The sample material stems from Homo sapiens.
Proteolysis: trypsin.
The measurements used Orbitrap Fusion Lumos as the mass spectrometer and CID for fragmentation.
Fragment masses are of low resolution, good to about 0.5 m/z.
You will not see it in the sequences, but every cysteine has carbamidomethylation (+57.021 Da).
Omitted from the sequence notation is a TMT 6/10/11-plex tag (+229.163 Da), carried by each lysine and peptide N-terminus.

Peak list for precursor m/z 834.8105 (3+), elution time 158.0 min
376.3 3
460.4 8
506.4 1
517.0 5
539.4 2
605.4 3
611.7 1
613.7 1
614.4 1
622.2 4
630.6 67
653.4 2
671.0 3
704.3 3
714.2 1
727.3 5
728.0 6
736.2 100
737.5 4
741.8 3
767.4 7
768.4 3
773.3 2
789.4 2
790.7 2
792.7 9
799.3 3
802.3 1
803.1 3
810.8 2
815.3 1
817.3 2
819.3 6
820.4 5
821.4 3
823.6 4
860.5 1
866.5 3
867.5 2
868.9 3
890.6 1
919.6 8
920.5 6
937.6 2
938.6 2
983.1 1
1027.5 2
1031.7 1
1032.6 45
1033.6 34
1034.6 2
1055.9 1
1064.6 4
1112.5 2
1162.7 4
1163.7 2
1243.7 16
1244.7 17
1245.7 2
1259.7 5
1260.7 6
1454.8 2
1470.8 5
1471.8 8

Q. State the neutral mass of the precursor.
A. That works out to 2501.410 Da: (m/z − 1.00728) × 3.

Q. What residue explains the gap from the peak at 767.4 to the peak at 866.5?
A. The observed gap, 99.1, agrees with the residue mass of valine (V), 99.1.

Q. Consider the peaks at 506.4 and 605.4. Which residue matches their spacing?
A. The difference is 99.0, which corresponds to valine (V), residue mass 99.1.

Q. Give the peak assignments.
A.
| m/z | ion |
|---|---|
| 376.3 | y1 |
| 767.4 | y4 |
| 866.5 | y5 |
| 1162.7 | y8 |
| 1259.7 | y9 |
| 630.6 | y9++ |
| 1470.8 | y11 |
| 736.2 | y11++ |
| 792.7 | y12++ |
| 506.4 | b2 |
| 605.4 | b3 |
| 919.6 | b6 |
| 1032.6 | b7 |
| 1243.7 | b9 |
| 671.0 | b10++ |
| 768.4 | y4 isotope |
| 867.5 | y5 isotope |
| 1033.6 | b7 isotope |
| 1163.7 | y8 isotope |

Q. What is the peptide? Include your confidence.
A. {"YIVSQVLPNPPQAVNNYK": "almost certain, 99%"}

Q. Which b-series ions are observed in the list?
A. b2, b3, b6, b7, b9 and b10.

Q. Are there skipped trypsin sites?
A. Count: 0.

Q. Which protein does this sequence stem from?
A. Spindle and kinetochore-associated protein 3 (SKA3, Q8IX90), residues 166 to 183.